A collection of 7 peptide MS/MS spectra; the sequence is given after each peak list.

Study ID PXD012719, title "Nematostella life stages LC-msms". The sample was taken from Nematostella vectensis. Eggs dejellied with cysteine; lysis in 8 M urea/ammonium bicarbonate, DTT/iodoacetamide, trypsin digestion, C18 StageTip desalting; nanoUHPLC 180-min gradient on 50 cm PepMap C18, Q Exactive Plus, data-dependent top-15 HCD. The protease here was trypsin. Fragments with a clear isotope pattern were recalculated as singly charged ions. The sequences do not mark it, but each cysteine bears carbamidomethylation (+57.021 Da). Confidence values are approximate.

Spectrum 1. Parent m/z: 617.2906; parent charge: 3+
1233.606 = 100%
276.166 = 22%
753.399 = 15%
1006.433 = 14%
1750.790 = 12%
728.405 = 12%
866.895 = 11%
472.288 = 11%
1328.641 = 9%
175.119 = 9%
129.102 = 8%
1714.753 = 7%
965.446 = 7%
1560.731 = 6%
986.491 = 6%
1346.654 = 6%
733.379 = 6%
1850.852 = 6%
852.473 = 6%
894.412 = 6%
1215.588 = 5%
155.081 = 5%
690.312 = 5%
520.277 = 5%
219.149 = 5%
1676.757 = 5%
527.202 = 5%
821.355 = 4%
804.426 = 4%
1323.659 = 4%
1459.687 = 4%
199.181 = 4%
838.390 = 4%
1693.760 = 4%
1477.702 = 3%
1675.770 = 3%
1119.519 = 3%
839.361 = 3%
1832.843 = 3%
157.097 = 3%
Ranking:
  CGTHAPGWMVGSHPSLR [0.90]
Mass error: -0.7 ppm
Matched peaks: 175.119 [y1 +R], 472.288 [y4 +PSL], 753.399 [y7 +GSH], 852.473 [y8 +V], 1323.659 [y12], 527.202 [b5], 1675.770 [b16], 838.390 [b16++]

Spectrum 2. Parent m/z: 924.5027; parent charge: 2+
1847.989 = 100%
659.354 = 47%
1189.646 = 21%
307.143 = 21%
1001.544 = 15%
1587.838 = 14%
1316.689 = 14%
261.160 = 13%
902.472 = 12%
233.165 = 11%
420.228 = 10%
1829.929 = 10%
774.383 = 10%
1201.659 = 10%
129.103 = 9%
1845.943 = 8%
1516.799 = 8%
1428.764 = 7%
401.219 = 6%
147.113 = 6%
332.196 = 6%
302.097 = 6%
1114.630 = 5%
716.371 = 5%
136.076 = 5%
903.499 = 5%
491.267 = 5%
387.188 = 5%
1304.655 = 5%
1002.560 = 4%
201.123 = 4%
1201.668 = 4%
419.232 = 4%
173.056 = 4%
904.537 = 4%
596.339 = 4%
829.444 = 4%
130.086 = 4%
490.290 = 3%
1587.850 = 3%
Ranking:
  LFASLDSIVKDPAALCK [0.99]
Mass error: +2.5 ppm
Matched peaks: 147.113 [y1 +K], 307.143 [y2 +C], 420.228 [y3 +L], 491.267 [y4 +A], 659.354 [y6 +PA], 774.383 [y7 +D], 902.472 [y8 +K], 1001.544 [y9 +V], 1114.630 [y10 +I], 1201.659 [y11 +S], 1316.689 [y12 +D], 1516.799 [y14 +SL], 1587.838 [y15 +A], 261.160 [b2 +LF], 332.196 [b3 +A], 419.232 [b4 +S], 1189.646 [b11], 1428.764 [b14 +PAA], 129.103 [y1-H2O], 130.086 [y1-NH3], 401.219 [b4-H2O], 829.444 [b8-H2O], 233.165 [a2], 1847.989 [precursor], 201.123 [SL internal], 387.188 [ASLD internal]

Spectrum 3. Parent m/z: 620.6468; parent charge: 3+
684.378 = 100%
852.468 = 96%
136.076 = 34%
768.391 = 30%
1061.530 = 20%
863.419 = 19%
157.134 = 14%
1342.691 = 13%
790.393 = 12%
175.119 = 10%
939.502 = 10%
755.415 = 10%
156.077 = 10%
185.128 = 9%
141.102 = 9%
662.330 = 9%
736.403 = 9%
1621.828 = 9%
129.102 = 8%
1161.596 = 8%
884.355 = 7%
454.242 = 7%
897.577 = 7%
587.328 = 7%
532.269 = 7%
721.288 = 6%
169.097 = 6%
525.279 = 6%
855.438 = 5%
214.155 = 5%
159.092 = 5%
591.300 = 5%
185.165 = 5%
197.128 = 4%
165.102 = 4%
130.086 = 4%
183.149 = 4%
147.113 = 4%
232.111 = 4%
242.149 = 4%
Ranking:
  ALFCVAQMSPAPNNAIR [0.99]
Mass error: +0.2 ppm
Matched peaks: 175.119 [y1 +R], 587.328 [y5], 684.378 [y6 +P], 755.415 [y7 +A], 852.468 [y8 +P], 939.502 [y9 +S], 185.128 [b2 +AL], 591.300 [b5 +FCV], 662.330 [b6 +A], 790.393 [b7 +Q], 157.134 [a2], 141.102 [PA-CO internal], 169.097 [PA internal]

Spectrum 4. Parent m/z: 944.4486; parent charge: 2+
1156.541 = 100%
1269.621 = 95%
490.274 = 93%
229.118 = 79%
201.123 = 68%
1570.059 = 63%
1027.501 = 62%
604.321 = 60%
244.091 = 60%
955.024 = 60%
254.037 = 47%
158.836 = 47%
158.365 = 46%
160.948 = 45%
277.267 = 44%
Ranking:
  DIDQFIEFFENPAFR [0.90]
Mass error: -0.7 ppm
Matched peaks: 490.274 [y4], 604.321 [y5 +N], 1027.501 [y8 +FFE], 1156.541 [y9 +E], 1269.621 [y10 +I], 229.118 [b2 +DI], 201.123 [a2], 244.091 [DQ internal]

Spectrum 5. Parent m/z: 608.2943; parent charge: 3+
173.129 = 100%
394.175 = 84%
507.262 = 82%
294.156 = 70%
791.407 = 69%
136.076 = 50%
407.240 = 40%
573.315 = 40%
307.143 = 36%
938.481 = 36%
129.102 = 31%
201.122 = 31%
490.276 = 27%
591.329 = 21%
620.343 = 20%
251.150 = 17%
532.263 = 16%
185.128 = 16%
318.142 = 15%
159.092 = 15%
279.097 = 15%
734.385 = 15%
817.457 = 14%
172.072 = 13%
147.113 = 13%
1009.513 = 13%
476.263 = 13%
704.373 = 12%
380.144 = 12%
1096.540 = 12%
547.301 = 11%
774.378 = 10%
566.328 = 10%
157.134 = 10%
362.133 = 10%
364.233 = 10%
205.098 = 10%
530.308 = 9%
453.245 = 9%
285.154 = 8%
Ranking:
  SLYDTFSAFGNILSCK [0.99]
Mass error: +0.2 ppm
Matched peaks: 147.113 [y1 +K], 307.143 [y2 +C], 394.175 [y3 +S], 507.262 [y4 +L], 620.343 [y5 +I], 734.385 [y6 +N], 791.407 [y7 +G], 938.481 [y8 +F], 1009.513 [y9 +A], 1096.540 [y10 +S], 201.122 [b2 +SL], 129.102 [y1-H2O], 774.378 [y7-NH3], 173.129 [a2], 172.072 [GN internal], 205.098 [FG internal], 279.097 [YD internal], 285.154 [GNI internal], 362.133 [YDT-H2O internal], 380.144 [YDT internal], 136.076 [imm. Y]

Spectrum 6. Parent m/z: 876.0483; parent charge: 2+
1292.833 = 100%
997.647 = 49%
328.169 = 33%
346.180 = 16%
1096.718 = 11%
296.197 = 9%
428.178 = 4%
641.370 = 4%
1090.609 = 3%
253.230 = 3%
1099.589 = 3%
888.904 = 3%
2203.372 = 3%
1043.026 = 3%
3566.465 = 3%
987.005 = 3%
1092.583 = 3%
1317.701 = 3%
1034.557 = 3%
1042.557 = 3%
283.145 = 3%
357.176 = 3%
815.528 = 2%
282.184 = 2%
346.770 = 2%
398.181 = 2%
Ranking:
  ITMLPVVPPIVLFLAK [0.90]
Mass error: -0.6 ppm
Matched peaks: 997.647 [y9], 1096.718 [y10 +V], 1292.833 [y12 +PV], 346.180 [b3 +ITM], 328.169 [b3-H2O], 296.197 [PVV internal]

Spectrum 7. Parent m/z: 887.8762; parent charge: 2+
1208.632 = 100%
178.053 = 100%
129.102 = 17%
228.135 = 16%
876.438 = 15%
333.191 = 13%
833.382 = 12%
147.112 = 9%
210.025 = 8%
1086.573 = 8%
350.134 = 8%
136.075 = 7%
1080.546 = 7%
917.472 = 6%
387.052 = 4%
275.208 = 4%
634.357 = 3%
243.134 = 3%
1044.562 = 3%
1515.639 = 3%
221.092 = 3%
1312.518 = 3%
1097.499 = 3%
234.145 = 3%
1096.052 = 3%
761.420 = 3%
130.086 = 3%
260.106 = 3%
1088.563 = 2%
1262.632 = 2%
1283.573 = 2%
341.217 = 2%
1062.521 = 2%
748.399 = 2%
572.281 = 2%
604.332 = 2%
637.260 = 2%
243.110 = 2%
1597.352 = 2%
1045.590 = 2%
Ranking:
  YGELCECDNPFDKK [0.90]
Mass error: +2.3 ppm
Matched peaks: 147.112 [y1 +K], 275.208 [y2 +K], 634.357 [y5 +PFD], 748.399 [y6 +N], 1312.518 [y10], 221.092 [b2 +YG], 350.134 [b3 +E], 129.102 [y1-H2O], 130.086 [y1-NH3], 136.075 [imm. Y]